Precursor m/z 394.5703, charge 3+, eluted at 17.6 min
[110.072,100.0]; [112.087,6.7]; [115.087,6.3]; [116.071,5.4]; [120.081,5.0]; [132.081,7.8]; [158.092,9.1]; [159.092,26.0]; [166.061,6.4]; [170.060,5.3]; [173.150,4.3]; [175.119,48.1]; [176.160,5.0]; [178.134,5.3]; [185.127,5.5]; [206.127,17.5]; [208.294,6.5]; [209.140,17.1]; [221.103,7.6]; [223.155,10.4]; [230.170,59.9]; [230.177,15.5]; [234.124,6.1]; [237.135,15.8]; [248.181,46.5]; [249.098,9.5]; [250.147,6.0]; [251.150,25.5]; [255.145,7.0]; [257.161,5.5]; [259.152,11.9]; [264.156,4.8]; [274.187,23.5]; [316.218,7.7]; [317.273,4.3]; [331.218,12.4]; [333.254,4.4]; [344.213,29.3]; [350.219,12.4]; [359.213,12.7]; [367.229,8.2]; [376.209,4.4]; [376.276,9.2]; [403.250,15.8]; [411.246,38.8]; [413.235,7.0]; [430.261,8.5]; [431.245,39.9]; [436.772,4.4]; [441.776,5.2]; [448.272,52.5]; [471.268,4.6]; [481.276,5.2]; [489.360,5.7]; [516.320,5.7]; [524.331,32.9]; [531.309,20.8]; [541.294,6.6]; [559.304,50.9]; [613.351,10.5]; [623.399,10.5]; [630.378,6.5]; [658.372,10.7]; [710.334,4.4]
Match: [+229.1629]-NSQVLHVR
Estimated confidence: 99%
PTMs: a TMT 6/10/11-plex tag on the N-terminus
Calculated mass: 1180.6879 Da
Explained intensity: 63%
Bonds covered: 7 of 7
Source protein: Ectonucleoside triphosphate diphosphohydrolase 7 (ENTPD7, Q9NQZ7)
Organism: Homo sapiens
Neutral mass: 1180.689 Da
Peaks accounted for:
[110.072,100.0] imm. H; [112.087,6.7] imm. R-NH3; [115.087,6.3] unassigned; [116.071,5.4] unassigned; [120.081,5.0] unassigned; [132.081,7.8] unassigned; [158.092,9.1] y1-NH3; [159.092,26.0] unassigned; [166.061,6.4] unassigned; [170.060,5.3] unassigned; [173.150,4.3] unassigned; [175.119,48.1] y1; [176.160,5.0] unassigned; [178.134,5.3] unassigned; [185.127,5.5] unassigned; [206.127,17.5] y3++; [208.294,6.5] unassigned; [209.140,17.1] HV-CO internal; [221.103,7.6] unassigned; [223.155,10.4] LH-CO internal; [230.170,59.9] whole tag; [230.177,15.5] unassigned; [234.124,6.1] unassigned; [237.135,15.8] HV internal; [248.181,46.5] unassigned; [249.098,9.5] unassigned; [250.147,6.0] unassigned; [251.150,25.5] LH internal; [255.145,7.0] unassigned; [257.161,5.5] y2-NH3; [259.152,11.9] unassigned; [264.156,4.8] unassigned; [274.187,23.5] y2; [316.218,7.7] a1; [317.273,4.3] unassigned; [331.218,12.4] unassigned; [333.254,4.4] unassigned; [344.213,29.3] b1; [350.219,12.4] VLH internal; [359.213,12.7] unassigned; [367.229,8.2] unassigned; [376.209,4.4] unassigned; [376.276,9.2] unassigned; [403.250,15.8] a2; [411.246,38.8] y3; [413.235,7.0] b2-H2O; [430.261,8.5] unassigned; [431.245,39.9] b2; [436.772,4.4] unassigned; [441.776,5.2] unassigned; [448.272,52.5] unassigned; [471.268,4.6] unassigned; [481.276,5.2] unassigned; [489.360,5.7] unassigned; [516.320,5.7] unassigned; [524.331,32.9] y4; [531.309,20.8] a3; [541.294,6.6] b3-H2O; [559.304,50.9] b3; [613.351,10.5] unassigned; [623.399,10.5] y5; [630.378,6.5] a4; [658.372,10.7] b4; [710.334,4.4] unassigned

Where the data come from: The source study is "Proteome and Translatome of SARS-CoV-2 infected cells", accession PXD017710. Sampled organism(s): Homo sapiens. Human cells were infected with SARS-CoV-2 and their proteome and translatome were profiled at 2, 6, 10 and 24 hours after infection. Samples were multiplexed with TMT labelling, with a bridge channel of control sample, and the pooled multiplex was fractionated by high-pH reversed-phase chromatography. Sample conditions: run type: fraction series; material: cells; fraction: 8. Digestion was done with trypsin. Tandem mass spectra were obtained on Q Exactive HF by means of HCD fragmentation.